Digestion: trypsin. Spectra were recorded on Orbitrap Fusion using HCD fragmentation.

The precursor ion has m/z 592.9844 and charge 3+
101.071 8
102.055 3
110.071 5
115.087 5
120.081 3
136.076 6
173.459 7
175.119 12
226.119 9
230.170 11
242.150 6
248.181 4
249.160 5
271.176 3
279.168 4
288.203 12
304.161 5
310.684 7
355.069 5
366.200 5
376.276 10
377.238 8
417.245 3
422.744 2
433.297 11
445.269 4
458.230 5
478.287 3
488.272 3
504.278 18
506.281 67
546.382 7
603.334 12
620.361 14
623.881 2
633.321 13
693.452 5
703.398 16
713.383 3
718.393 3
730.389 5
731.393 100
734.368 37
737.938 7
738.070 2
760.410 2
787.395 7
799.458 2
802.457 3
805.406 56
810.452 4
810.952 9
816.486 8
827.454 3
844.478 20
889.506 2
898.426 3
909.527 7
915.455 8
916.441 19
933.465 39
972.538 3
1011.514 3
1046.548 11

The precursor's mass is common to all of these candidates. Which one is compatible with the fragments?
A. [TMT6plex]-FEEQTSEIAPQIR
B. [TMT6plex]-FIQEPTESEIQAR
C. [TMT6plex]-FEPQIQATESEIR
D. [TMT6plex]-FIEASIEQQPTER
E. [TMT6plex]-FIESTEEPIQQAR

C - [TMT6plex]-FEPQIQATESEIR. How many b and y ions match? 4 for A, 4 for B, 15 for C, 3 for D and 2 for E.

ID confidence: near certain, 99%
Annotated peaks:
| m/z | ion |
|---|---|
| 101.071 | imm(Q) |
| 102.055 | imm(E) |
| 120.081 | imm(F) |
| 175.119 | y1 |
| 226.119 | int PQ |
| 230.170 | intact tag |
| 242.150 | int QI |
| 271.176 | y2-NH3 |
| 288.203 | y2 |
| 377.238 | b1 |
| 417.245 | y3 |
| 458.230 | y8-H2O^2 |
| 478.287 | a2 |
| 488.272 | b2-H2O |
| 504.278 | y4 |
| 506.281 | b2 |
| 603.334 | b3 |
| 633.321 | y5 |
| 703.398 | a4 |
| 713.383 | b4-H2O |
| 731.393 | b4 |
| 734.368 | y6 |
| 787.395 | y7-H2O |
| 805.406 | y7 |
| 816.486 | a5 |
| 827.454 | b5-NH3 |
| 844.478 | b5 |
| 915.455 | y8-H2O |
| 916.441 | y8-NH3 |
| 933.465 | y8 |
| 972.538 | b6 |
| 1046.548 | y9 |